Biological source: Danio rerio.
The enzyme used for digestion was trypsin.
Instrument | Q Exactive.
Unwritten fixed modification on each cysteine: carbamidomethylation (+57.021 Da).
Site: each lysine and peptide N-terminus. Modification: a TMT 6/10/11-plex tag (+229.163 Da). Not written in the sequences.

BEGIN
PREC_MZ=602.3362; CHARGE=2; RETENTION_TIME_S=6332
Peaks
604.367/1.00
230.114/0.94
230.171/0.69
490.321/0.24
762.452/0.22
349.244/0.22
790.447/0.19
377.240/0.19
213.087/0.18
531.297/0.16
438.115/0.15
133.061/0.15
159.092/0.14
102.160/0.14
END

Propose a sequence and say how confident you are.
FLNWIAPN
Confidence: 99%
Other contenders: none

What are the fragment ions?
{"133.061": "y1", "230.114": "y2", "377.240": "b1", "490.321": "b2", "604.367": "b3", "790.447": "b4", "213.087": "y2-NH3", "349.244": "a1", "762.452": "a4", "159.092": "W immonium", "230.171": "whole tag"}